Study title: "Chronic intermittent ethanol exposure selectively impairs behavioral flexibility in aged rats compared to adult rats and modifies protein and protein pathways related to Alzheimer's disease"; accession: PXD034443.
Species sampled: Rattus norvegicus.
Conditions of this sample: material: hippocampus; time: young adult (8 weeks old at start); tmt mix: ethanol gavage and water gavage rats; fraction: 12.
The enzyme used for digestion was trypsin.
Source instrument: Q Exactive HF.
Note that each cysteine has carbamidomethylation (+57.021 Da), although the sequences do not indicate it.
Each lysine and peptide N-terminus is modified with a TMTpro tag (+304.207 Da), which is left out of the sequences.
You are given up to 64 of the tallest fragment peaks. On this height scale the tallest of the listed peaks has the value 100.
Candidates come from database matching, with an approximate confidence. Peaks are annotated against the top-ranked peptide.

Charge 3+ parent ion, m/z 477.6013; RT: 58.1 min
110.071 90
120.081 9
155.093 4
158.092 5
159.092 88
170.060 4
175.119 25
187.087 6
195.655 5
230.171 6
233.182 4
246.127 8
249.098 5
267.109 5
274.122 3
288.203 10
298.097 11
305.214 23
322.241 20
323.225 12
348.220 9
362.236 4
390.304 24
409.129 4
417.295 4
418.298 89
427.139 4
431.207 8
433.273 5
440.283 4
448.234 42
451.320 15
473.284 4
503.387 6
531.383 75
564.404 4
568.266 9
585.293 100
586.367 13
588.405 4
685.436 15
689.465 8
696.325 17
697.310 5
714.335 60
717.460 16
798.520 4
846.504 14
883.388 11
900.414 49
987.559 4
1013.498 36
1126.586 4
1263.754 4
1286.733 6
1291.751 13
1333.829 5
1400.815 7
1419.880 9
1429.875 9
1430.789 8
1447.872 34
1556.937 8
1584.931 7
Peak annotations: 175.12 -> y1 +R; 288.20 -> y2 +I; 448.23 -> y3 +C; 585.29 -> y4 +H; 714.34 -> y5 +E; 900.41 -> y6 +W; 1013.50 -> y7 +L; 418.30 -> b1 +I; 531.38 -> b2 +L; 717.46 -> b3 +W; 846.50 -> b4 +E; 158.09 -> y1-17; 431.21 -> y3-17; 568.27 -> y4-17; 696.33 -> y5-18; 697.31 -> y5-17; 883.39 -> y6-17; 390.30 -> a1; 503.39 -> a2; 689.47 -> a3; 1430.79 -> precursor; 246.13 -> internal-CI-28; 249.10 -> internal-EH-18; 267.11 -> internal-EH; 274.12 -> internal-CI; 298.10 -> internal-HC; 409.13 -> internal-EHC-18; 427.14 -> internal-EHC; 110.07 -> immonium H; 159.09 -> immonium W; 305.21 -> intact tag
Plausible peptides:
1. ILWEHCIR, 0.99
Modifications: only the fixed ones
Elemental formula: C59[13C]7H104N16[15N]2O15S
Mass error: -0.3 ppm
Share of listed intensity explained: 76%
Bond coverage: 7 of 7
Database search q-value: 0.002
Neutral mass: 1429.782 Da
Cleavage: one end was not made by the enzyme
Order not shown by the fragments: none